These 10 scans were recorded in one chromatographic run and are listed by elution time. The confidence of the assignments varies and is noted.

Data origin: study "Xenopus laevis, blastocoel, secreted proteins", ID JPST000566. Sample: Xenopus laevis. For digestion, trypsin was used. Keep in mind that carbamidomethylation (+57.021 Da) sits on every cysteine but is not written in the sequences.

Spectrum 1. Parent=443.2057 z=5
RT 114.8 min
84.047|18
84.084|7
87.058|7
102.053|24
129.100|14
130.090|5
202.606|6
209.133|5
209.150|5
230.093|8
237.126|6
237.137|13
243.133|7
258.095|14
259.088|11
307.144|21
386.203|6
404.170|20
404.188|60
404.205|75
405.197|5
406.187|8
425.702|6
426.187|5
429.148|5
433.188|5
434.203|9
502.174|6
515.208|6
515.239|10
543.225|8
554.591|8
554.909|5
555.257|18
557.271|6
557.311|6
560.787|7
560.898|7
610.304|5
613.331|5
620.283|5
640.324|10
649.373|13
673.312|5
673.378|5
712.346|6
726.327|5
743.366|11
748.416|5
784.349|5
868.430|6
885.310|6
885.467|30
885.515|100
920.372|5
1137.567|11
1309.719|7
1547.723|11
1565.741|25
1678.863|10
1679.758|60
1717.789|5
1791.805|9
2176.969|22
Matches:
- KLEEGADEKHPSEDNEPCK	fairly confident, 90%
Annotated peaks:
| m/z | ion |
|---|---|
| 404.188 | y3 |
| 1679.758 | b15 |
| 1565.741 | b14 |
| 102.053 | Imm-E |
| 307.144 | y2 |
| 84.047 | Imm-E-H2O |
| 129.100 | y1-H2O |
| 743.366 | b7 |
| 1137.567 | b10 |
| 1547.723 | b14-H2O |
| 515.239 | y4-H2O |
| 1791.805 | b16-NH3 |
| 84.084 | Imm-K-NH3 |
| 87.058 | Imm-N |
| 560.787 | b10-NH3^2 |
| 202.606 | y3^2 |
| 557.311 | b5 |
| 610.304 | b6-H2O |
| 784.349 | y13-NH3^2 |
| 405.197 | y3 M+1 |
| 130.090 | y1-NH3 |
| 726.327 | b7-NH3 |

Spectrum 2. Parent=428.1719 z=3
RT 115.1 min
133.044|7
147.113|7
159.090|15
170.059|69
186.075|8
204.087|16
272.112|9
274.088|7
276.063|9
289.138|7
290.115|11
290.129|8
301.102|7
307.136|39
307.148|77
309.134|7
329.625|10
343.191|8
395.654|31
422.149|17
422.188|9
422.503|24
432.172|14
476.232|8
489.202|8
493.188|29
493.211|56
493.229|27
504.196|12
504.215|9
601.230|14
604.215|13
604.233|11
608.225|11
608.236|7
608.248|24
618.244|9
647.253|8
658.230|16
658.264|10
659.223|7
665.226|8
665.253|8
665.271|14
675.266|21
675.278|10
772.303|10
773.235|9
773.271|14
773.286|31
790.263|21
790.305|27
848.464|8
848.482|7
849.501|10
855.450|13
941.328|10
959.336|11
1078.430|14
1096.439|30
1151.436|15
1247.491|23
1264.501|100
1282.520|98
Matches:
- WRCDGDADCK	confident, 99%
Annotated peaks:
| m/z | ion |
|---|---|
| 1282.520 | p |
| 307.148 | y2 |
| 493.211 | y4 |
| 395.654 | b6^2 |
| 1096.439 | y9 |
| 790.305 | b6 |
| 422.503 | p-NH3^3 |
| 675.266 | b5 |
| 658.230 | b5-NH3 |
| 159.090 | Imm-W |
| 773.271 | b6-NH3 |
| 1078.430 | y9-H2O |
| 432.172 | int. RCD |
| 601.230 | b4-NH3 |
| 290.115 | y2-NH3 |
| 959.336 | b8-NH3 |
| 329.625 | b5-NH3^2 |
| 772.303 | b6-H2O |
| 422.188 | y3 |
| 618.244 | b4 |
| 665.253 | y6 |
| 647.253 | y6-H2O |
| 343.191 | b2 |
| 289.138 | y2-H2O |
| 659.223 | b5-NH3 M+1 |
| 147.113 | y1 |
| 608.236 | y5 |
| 133.044 | Imm-C(cam) |

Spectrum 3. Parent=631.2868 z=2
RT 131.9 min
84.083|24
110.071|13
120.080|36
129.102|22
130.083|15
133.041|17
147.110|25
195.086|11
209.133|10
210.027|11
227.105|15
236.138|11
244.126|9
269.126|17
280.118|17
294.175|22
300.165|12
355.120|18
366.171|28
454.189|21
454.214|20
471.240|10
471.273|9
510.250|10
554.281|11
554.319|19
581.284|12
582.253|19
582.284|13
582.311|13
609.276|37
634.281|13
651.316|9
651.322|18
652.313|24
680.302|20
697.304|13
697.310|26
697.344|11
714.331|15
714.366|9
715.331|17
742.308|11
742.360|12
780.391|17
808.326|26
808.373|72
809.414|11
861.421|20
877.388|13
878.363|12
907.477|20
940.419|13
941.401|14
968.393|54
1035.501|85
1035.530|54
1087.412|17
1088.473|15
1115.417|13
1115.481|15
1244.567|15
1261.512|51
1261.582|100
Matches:
- (-17.03)-QDPERAQCFK	confident, 99%
Annotated peaks:
| m/z | ion |
|---|---|
| 1261.582 | p |
| 1035.501 | y8 |
| 808.373 | b7 |
| 968.393 | b8 |
| 609.276 | b5 |
| 120.080 | Imm-F |
| 147.110 | y1 |
| 652.313 | a6 |
| 84.083 | Imm-K-NH3 |
| 129.102 | y1-H2O |
| 294.175 | y2 |
| 454.214 | y3 |
| 680.302 | b6 |
| 133.041 | Imm-C(cam) |
| 130.083 | y1-NH3 |
| 1115.481 | b9 |
| 582.311 | int. PERAQ |
| 582.284 | y4 |
| 809.414 | y6 |

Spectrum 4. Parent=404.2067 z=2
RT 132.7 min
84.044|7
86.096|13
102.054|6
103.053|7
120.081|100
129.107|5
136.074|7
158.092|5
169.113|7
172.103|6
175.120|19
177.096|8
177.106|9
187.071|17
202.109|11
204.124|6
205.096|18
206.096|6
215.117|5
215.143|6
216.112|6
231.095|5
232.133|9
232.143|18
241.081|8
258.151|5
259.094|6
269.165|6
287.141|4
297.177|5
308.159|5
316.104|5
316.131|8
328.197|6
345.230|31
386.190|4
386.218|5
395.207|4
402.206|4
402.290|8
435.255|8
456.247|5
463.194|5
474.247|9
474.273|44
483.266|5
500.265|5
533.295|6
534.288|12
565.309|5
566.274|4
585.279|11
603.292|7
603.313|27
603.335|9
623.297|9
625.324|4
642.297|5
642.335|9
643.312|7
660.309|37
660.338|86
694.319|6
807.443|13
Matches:
- FGEEIGR	confident, 99%
Annotated peaks:
| m/z | ion |
|---|---|
| 120.081 | Imm-F |
| 660.338 | y6 |
| 474.273 | y4 |
| 345.230 | y3 |
| 603.313 | y5 |
| 175.120 | y1 |
| 232.143 | y2 |
| 205.096 | b2 |
| 187.071 | int. GE |
| 86.096 | Imm-L/I |
| 177.106 | a2 |
| 642.335 | y6-H2O |
| 241.081 | int. EE-H2O |
| 316.131 | b3-H2O |
| 84.044 | Imm-E-H2O |
| 643.312 | y6-NH3 |
| 102.054 | Imm-E |
| 206.096 | b2 M+1 |
| 328.197 | y3-NH3 |
| 259.094 | int. EE |
| 215.117 | y2-NH3 |
| 463.194 | b4 |
| 158.092 | y1-NH3 |
| 395.207 | p-H2O^2 |

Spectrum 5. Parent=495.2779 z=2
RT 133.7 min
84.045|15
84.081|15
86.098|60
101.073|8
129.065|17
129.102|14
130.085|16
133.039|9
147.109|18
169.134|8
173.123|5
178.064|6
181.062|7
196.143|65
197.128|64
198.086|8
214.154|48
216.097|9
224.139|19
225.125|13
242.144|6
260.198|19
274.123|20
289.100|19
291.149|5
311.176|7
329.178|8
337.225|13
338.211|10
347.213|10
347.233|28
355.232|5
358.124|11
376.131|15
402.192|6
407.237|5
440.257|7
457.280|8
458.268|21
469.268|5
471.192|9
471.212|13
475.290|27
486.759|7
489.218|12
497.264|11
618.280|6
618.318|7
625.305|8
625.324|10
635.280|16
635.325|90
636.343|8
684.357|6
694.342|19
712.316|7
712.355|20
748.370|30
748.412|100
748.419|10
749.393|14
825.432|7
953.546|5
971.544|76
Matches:
- QILCQSIK	tentative, 50%
- QILCQSLK	tentative, 50%
Annotated peaks, assuming the first:
| m/z | ion |
|---|---|
| 748.412 | y6 |
| 635.325 | y5 |
| 86.098 | Imm-L/I |
| 214.154 | a2 |
| 347.233 | y3 |
| 475.290 | y4 |
| 458.268 | y4-NH3 |
| 274.123 | int. LC |
| 712.355 | b6-H2O |
| 289.100 | int. CQ |
| 224.139 | b2-H2O |
| 260.198 | y2 |
| 147.109 | y1 |
| 130.085 | y1-NH3 |
| 84.081 | Imm-K-NH3 |
| 376.131 | int. CQS |
| 84.045 | Imm-Q-NH3 |
| 129.102 | y1-H2O |
| 337.225 | b3-H2O |
| 225.125 | b2-NH3 |
| 489.218 | int. LCQS |
| 358.124 | int. CQS-H2O |
| 497.264 | b4-H2O |
| 338.211 | b3-NH3 |
| 216.097 | int. QS |
| 625.305 | b5-H2O |
| 198.086 | int. QS-H2O |
| 329.178 | int. QSI |
| 457.280 | y4-H2O |
| 101.073 | a1 |
| 825.432 | b7-H2O |
| 311.176 | int. QSI-H2O |
| 486.759 | p-NH3^2 |
| 618.280 | y5-NH3 |
| 242.144 | b2 |
| 355.232 | b3 |

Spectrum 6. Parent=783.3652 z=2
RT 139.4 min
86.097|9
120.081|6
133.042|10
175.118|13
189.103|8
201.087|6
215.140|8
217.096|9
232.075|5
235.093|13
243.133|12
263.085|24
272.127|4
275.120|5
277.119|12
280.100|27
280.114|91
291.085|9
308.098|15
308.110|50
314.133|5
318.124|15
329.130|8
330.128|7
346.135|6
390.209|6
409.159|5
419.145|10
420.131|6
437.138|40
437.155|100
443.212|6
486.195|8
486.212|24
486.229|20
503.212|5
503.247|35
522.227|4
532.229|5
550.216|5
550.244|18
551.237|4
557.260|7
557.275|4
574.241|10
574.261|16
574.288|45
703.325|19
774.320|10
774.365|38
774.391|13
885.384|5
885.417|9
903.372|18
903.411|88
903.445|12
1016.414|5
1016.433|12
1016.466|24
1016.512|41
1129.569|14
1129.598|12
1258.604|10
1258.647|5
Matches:
- CFELIEAEAPACR	confident, 99%
Annotated peaks:
| m/z | ion |
|---|---|
| 437.155 | b3 |
| 280.114 | a2 |
| 903.411 | y8 |
| 308.110 | b2 |
| 574.288 | y5 |
| 774.365 | y7 |
| 503.247 | y4 |
| 1016.466 | y9 |
| 486.212 | y4-NH3 |
| 703.325 | y6 |
| 550.244 | b4 |
| 318.124 | y2-NH3 |
| 1129.569 | y10 |
| 175.118 | y1 |
| 243.133 | int. EL |
| 277.119 | int. FE |
| 419.145 | b3-H2O |
| 1258.604 | y11 |
| 133.042 | a1 |
| 86.097 | Imm-L/I |
| 329.130 | int. PAC |
| 215.140 | int. EL-CO |
| 557.260 | y5-NH3 |
| 330.128 | int. EAE |
| 201.087 | int. EA |
| 120.081 | Imm-F |
| 443.212 | y8-H2O^2 |
| 390.209 | int. FEL |
| 232.075 | int. AC |
| 885.384 | y8-H2O |
| 532.229 | b4-H2O |
| 409.159 | a3 |
| 272.127 | int. AEA |

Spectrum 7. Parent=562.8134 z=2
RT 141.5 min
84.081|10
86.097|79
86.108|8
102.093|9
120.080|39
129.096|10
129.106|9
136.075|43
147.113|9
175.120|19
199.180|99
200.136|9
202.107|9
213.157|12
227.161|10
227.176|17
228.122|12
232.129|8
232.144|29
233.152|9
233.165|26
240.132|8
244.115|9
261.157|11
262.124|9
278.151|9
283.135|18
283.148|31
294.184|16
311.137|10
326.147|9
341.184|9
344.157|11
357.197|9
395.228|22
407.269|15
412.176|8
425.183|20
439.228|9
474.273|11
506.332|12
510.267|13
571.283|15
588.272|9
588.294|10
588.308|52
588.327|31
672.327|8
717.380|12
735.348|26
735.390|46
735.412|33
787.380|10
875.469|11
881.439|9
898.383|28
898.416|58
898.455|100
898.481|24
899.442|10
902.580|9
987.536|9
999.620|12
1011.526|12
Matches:
- LIYFNLEGR	confident, 99%
Annotated peaks:
| m/z | ion |
|---|---|
| 898.455 | y7 |
| 199.180 | a2 |
| 86.097 | Imm-L/I |
| 588.308 | y5 |
| 735.390 | y6 |
| 136.075 | Imm-Y |
| 120.080 | Imm-F |
| 283.148 | int. YF-CO |
| 232.144 | y2 |
| 425.183 | int. YFN |
| 175.120 | y1 |
| 227.176 | b2 |
| 571.283 | y5-NH3 |
| 1011.526 | y8 |
| 717.380 | y6-H2O |
| 875.469 | b7-H2O |
| 344.157 | y3-NH3 |
| 474.273 | y4 |
| 311.137 | int. YF |
| 262.124 | int. FN |
| 881.439 | y7-NH3 |

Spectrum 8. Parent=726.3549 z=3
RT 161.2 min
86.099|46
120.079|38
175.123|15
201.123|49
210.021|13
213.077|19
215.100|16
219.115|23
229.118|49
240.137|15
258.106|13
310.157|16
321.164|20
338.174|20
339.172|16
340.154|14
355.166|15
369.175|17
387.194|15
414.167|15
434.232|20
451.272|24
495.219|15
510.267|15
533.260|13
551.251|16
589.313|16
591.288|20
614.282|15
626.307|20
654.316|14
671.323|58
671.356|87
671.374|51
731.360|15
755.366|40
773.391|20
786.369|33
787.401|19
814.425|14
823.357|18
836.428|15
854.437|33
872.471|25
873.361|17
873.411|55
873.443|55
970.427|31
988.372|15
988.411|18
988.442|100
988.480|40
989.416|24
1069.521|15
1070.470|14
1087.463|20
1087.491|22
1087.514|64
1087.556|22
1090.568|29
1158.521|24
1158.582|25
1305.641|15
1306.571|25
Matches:
- VEIGTDGTVFAVDSDGYLYR	confident, 99%
Annotated peaks:
| m/z | ion |
|---|---|
| 988.442 | y8 |
| 671.356 | y5 |
| 1087.514 | y9 |
| 873.411 | y7 |
| 201.123 | a2 |
| 229.118 | b2 |
| 86.099 | Imm-L/I |
| 755.366 | b8-H2O |
| 120.079 | Imm-F |
| 854.437 | b9-H2O |
| 786.369 | y6 |
| 970.427 | y8-H2O |
| 1090.568 | b11 |
| 872.471 | b9 |
| 451.272 | y3 |
| 1158.521 | y10 |
| 219.115 | int. FA |
| 773.391 | b8 |
| 338.174 | y2 |
| 321.164 | y2-NH3 |
| 434.232 | y3-NH3 |
| 215.100 | int. VD |
| 387.194 | int. IGTD |
| 1069.521 | y9-H2O |
| 1305.641 | y11 |
| 175.123 | y1 |
| 654.316 | b7-H2O |
| 1070.470 | y9-NH3 |

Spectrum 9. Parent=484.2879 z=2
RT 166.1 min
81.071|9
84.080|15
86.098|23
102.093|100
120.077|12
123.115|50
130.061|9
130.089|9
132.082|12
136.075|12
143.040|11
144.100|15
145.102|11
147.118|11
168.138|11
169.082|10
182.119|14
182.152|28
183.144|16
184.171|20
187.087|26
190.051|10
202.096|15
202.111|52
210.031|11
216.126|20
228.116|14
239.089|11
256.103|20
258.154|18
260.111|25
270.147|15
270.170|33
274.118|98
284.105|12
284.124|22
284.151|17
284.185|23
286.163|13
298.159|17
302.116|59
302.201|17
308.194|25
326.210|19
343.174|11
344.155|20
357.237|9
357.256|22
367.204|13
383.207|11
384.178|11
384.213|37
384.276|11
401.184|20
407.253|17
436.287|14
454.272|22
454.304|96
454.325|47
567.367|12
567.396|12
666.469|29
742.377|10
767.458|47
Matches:
- DWVIPPIK	confident, 99%
Annotated peaks:
| m/z | ion |
|---|---|
| 274.118 | a2 |
| 454.304 | y4 |
| 302.116 | b2 |
| 666.469 | y6 |
| 86.098 | Imm-L/I |
| 357.256 | y3 |
| 401.184 | b3 |
| 84.080 | Imm-K-NH3 |
| 284.105 | b2-H2O |
| 567.396 | y5 |
| 147.118 | y1 |
| 130.089 | y1-NH3 |

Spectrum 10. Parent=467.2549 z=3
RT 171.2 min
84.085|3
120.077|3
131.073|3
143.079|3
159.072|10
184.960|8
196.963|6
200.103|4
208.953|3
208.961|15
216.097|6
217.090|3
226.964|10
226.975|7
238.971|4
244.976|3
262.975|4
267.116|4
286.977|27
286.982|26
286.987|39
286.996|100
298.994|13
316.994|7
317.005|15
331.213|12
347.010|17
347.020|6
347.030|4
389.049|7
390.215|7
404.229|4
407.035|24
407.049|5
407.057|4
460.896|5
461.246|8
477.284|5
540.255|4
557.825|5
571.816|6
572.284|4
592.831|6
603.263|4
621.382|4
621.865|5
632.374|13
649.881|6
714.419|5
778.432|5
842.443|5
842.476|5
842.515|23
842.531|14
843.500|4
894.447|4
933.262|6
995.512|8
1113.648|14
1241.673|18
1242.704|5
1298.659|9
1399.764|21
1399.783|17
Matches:
- TGGAAAEPLSELRK	fairly confident, 90%
Annotated peaks:
| m/z | ion |
|---|---|
| 842.515 | y7 |
| 1399.764 | p |
| 1241.673 | y12 |
| 1113.648 | y10 |
| 632.374 | y5 |
| 159.072 | b2 |
| 1298.659 | y13 |
| 461.246 | p-H2O^3 |
| 216.097 | b3 |
| 649.881 | y13^2 |
| 592.831 | y11^2 |
| 477.284 | y8-H2O^2 |
| 540.255 | b7-H2O |